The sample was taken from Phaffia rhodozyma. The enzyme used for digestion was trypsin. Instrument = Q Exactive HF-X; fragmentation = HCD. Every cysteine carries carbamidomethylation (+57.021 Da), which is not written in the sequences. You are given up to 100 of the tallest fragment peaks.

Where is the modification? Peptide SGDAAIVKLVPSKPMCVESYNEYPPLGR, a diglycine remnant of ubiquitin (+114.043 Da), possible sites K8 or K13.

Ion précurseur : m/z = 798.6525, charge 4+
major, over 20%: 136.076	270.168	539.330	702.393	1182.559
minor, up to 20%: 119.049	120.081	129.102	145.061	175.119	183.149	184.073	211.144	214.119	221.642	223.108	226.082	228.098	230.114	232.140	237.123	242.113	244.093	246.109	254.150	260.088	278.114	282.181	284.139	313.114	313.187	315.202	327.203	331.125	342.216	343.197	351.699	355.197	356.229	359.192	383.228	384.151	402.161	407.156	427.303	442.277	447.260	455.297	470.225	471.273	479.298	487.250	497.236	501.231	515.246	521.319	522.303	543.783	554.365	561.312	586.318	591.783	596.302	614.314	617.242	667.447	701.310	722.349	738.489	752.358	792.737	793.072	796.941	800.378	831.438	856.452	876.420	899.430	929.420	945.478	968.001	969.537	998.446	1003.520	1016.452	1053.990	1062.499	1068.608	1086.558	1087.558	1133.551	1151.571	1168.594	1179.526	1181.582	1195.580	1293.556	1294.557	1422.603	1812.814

b8+ at 856.452, b9+ at 969.537 and b10+ at 1068.608 will fit K8 but will not fit K13. The modification sits at K8, so the peptide is SGDAAIVK[GG]LVPSKPMCVESYNEYPPLGR.

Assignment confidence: confident
Ion assignments: 175.119 -> y1+; 232.140 -> y2+; 442.277 -> y4+; 221.642 -> y4++; 539.330 -> y5+; 270.168 -> y5++; 702.393 -> y6+; 351.699 -> y6++; 831.438 -> y7+; 945.478 -> y8+; 1195.580 -> y10+; 1062.499 -> y18++; 145.061 -> b2+; 260.088 -> b3+; 331.125 -> b4+; 402.161 -> b5+; 515.246 -> b6+; 614.314 -> b7+; 856.452 -> b8+; 969.537 -> b9+; 1068.608 -> b10+; 522.303 -> y5-NH3+; 1053.990 -> y18-NH3++; 313.114 -> b4-H2O+; 384.151 -> b5-H2O+; 497.236 -> b6-H2O+; 596.302 -> b7-H2O+; 487.250 -> a6+; 586.318 -> a7+; 183.149 -> internal-PL-CO; 211.144 -> internal-PL; 226.082 -> internal-NE-H2O; 244.093 -> internal-NE; 278.114 -> internal-YN; 313.187 -> internal-PSK; 342.216 -> internal-VK[GG]; 356.229 -> internal-K[GG]L; 407.156 -> internal-YNE; 455.297 -> internal-IVK[GG]; 554.365 -> internal-VK[GG]LV; 617.242 -> internal-PMCVE; 701.310 -> internal-PSKPMC; 136.076 -> immonium Y